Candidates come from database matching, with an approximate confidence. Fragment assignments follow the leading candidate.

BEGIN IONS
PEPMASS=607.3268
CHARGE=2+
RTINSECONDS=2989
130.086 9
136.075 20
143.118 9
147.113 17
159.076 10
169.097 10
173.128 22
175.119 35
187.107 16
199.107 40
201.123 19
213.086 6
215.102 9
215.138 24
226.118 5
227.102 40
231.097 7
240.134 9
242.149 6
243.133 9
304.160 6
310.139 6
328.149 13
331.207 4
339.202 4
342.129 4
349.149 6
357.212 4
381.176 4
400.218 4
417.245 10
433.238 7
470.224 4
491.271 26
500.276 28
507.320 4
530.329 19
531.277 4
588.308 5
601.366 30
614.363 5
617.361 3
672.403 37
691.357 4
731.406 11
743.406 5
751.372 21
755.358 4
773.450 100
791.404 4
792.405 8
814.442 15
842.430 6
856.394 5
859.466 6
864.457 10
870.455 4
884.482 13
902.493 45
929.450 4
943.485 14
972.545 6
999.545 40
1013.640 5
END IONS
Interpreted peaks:
175.119,y1 +R
304.160,y2 +E
417.245,y3 +I
530.329,y4 +L
601.366,y5 +A
672.403,y6 +A
773.450,y7 +T
902.493,y8 +E
999.545,y9 +P
500.276,y9++
215.102,b2 +VD
400.218,y3-NH3
884.482,y8-H2O
491.271,y9-H2O++
187.107,a2
199.107,int(PE-CO)
213.086,int(DP)
215.138,int(IE-CO)
227.102,int(PE)
231.097,int(ET)
243.133,int(IE)
310.139,int(PET-H2O)
328.149,int(PET)
342.129,int(DPE)
357.212,int(TAAL)
470.224,int(PETAA)
Candidates, best first: {"VDPETAALIER": "99%"}
Formula: C52H88N14O19 | Calculated mass: 1212.6350 Da | Intensity explained: 65% | Stretches of unproven order: V1-D2

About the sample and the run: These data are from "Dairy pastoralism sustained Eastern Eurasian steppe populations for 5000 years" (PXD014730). Sample conditions: organism: Homo sapiens (ancient); material: dental calculus; extract: demineralized, SP3 protein extraction. The proteins were cleaved with trypsin. The experiment used Q Exactive as its mass spectrometer.